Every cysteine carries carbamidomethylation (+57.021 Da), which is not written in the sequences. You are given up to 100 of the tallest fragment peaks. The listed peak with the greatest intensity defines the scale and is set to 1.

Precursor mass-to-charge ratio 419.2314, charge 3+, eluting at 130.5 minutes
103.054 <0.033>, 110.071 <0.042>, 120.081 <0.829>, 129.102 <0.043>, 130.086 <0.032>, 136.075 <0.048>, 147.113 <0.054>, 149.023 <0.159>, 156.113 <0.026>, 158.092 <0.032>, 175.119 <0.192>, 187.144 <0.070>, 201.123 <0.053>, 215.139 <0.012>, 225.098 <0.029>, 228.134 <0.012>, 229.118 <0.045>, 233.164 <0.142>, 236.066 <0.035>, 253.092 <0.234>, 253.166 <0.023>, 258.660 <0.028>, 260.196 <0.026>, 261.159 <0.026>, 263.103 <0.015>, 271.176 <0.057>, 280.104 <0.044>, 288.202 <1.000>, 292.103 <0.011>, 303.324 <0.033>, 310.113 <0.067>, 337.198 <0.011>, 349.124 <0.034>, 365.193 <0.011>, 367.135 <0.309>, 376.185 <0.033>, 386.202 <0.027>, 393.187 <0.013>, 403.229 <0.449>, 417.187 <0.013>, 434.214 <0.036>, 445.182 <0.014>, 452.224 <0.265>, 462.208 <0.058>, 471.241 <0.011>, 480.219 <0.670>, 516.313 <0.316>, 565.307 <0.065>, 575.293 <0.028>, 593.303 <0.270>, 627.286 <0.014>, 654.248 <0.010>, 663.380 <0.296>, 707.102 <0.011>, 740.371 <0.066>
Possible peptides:
  DHGGLIFIDLR | 75%
  DHGGIIFIDLR | 25%
I/L variants: identical fragment masses.
Neutral mass: 1254.672 Da
Peak annotations (top candidate):
* 110.071 = imm(H)
* 120.081 = imm(F)
* 158.092 = y1-NH3
* 175.119 = y1
* 201.123 = ID-CO internal
* 225.098 = a2
* 228.134 = GGL internal
* 229.118 = ID internal
* 233.164 = IF-CO internal
* 253.092 = b2
* 258.660 = y4^2
* 261.159 = IF internal
* 271.176 = y2-NH3
* 288.202 = y2
* 292.103 = b3-H2O
* 310.113 = b3
* 349.124 = b4-H2O
* 365.193 = HGGL internal
* 367.135 = b4
* 376.185 = FID internal
* 386.202 = y3-NH3
* 403.229 = y3
* 452.224 = a5
* 462.208 = b5-H2O
* 480.219 = b5
* 516.313 = y4
* 565.307 = a6
* 575.293 = b6-H2O
* 593.303 = b6
* 663.380 = y5
* 740.371 = b7

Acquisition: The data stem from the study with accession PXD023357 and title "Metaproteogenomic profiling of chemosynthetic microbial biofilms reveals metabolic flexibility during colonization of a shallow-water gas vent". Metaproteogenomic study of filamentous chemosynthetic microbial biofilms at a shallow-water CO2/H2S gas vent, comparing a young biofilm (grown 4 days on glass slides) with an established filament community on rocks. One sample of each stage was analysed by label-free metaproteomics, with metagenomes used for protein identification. Sample conditions: organism: microbial mat metagenome (Epsilon- and Gammaproteobacteria); material: filamentous microbial biofilm; setting: shallow-water marine gas vent, about 3 m depth; extract: total protein, Laemmli buffer and urea, in-gel trypsin digest; method: label-free nanoLC-MS/MS, C18, Q Exactive HF, data-dependent acquisition. Protein digestion was performed with trypsin.